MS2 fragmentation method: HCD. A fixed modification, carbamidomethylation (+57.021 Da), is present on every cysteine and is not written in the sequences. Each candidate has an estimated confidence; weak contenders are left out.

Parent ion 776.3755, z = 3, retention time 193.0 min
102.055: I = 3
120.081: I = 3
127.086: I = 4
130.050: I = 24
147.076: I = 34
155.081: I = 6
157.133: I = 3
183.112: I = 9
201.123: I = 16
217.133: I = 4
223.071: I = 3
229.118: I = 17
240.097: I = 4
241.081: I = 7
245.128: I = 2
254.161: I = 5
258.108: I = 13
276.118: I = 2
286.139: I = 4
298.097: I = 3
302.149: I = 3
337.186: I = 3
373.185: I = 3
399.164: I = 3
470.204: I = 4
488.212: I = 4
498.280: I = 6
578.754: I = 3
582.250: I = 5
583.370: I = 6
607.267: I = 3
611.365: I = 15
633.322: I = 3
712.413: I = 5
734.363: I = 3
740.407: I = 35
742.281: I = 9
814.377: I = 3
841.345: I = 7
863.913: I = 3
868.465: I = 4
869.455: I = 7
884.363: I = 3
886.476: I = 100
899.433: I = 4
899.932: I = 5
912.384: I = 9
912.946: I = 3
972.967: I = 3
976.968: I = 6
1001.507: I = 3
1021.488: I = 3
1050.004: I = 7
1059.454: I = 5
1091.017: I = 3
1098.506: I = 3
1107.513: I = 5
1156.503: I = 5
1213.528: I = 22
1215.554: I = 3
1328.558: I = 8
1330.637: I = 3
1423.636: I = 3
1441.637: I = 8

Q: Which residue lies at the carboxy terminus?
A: Residue: glutamine (Q).

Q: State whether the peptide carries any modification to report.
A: No, none.

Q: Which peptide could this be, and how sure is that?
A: {"LDGPFAVCHDTLDPRPFLEQ": "firm, 99%"}

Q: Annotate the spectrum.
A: y1 147.076; y2 276.118; y5 633.322; y7 886.476; y8 1001.507; y12^2 734.363; y13^2 814.377; y14^2 863.913; y15^2 899.433; y16^2 972.967; y17^2 1021.488; y18^2 1050.004; y19^2 1107.513; b2 229.118; b3 286.139; b11 1213.528; b11^2 607.267; b13 1441.637; b19^2 1091.017; y1-17 130.050; y2-18 258.108; y7-18 868.465; y7-17 869.455; y19-18^2 1098.506; b13-18 1423.636; a2 201.123; internal GP-28 127.086; internal GP 155.081; internal PF-28 217.133; internal PF 245.128; internal PR 254.161; internal CH 298.097; internal GPF 302.149; internal GPFA 373.185; internal PRPF 498.280; internal PRPFL 611.365; internal PRPFLE 740.407; imm. E 102.055; imm. F 120.081; y15^2 13C 899.932

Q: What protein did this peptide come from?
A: IgGFc-binding protein (FCGBP, Q9Y6R7), residues 680 to 699.

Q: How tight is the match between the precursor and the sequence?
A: The calculated m/z equals 776.3757; accordingly, the error equals -0.2 ppm.

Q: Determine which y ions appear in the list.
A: y1, y2, y5, y7, y8, y12, y13, y14, y15, y16, y17, y18 and y19.